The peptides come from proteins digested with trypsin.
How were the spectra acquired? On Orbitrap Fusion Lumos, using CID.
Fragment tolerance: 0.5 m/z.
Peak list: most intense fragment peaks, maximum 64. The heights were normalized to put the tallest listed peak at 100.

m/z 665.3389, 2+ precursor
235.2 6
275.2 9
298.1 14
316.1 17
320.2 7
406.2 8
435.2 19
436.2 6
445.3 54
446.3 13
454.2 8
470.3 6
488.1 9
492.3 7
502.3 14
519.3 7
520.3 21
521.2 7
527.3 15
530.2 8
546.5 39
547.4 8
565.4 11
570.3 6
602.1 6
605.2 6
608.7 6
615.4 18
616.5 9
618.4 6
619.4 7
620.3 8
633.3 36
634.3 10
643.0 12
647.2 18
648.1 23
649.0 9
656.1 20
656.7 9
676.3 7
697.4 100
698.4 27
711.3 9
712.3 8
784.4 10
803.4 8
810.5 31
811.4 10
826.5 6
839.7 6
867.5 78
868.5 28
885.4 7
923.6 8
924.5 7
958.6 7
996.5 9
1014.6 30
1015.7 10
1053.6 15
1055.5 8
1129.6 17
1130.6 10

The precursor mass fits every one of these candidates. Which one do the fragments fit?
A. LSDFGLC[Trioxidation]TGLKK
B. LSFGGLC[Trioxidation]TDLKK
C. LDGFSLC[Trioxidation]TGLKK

Choose A, LSDFGLC[Trioxidation]TGLKK. In terms of matched b and y ions, the counts are 16 for A, 7 for B and 11 for C.

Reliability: 0.90
Identified fragments: 275.2 y2 | 298.1 b3-H2O | 316.1 b3 | 435.2 a4 | 445.3 y4 | 446.3 y4 iso1 | 492.3 a5 | 502.3 b5-H2O | 520.3 b5 | 521.2 b5 iso1 | 546.5 y5 | 547.4 y5 iso1 | 565.4 y10 2+ | 615.4 b6-H2O | 616.5 b6-H2O iso1 | 633.3 b6 | 634.3 b6 iso1 | 697.4 y6 | 698.4 y6 iso1 | 784.4 b7 | 810.5 y7 | 811.4 y7 iso1 | 867.5 y8 | 868.5 y8 iso1 | 885.4 b8 | 996.5 y9-H2O | 1014.6 y9 | 1015.7 y9 iso1 | 1055.5 b10 | 1129.6 y10 | 1130.6 y10 iso1